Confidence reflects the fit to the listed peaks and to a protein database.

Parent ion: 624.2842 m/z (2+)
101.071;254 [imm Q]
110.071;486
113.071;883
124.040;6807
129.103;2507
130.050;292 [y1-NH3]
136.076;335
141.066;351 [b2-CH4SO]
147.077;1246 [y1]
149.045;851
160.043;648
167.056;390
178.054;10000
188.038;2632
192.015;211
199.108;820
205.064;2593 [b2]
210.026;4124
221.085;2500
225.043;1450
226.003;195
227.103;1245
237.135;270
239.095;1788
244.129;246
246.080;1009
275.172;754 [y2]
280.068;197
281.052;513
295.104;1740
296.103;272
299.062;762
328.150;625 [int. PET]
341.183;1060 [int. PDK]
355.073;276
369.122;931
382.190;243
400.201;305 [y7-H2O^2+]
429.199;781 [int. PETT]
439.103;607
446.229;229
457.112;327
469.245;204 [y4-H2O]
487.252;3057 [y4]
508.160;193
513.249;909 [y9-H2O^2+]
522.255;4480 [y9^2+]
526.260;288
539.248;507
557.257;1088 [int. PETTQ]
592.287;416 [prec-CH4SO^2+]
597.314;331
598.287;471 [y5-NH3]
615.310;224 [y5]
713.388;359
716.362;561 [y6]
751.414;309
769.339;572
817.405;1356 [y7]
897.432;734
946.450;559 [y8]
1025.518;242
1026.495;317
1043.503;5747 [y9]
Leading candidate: GM(+15.99)PETTQPDKQ, confident
PTMs: oxidation on M2; Formula: C50H82N14O21S; Theoretical neutral mass: 1246.5500 Da; Precursor error: +3.1 ppm; Share of listed intensity explained: 36%; Bond coverage: 8 of 10; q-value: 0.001; Protein match: BAG family molecular chaperone regulator 3 (BAG3, O95817); Taxon: Homo sapiens; Observed mass: 1246.554 Da

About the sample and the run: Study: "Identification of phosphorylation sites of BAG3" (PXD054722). The biological material was derived from Homo sapiens. Enzyme used for proteolysis: trypsin. Run on Q Exactive, fragmented with HCD.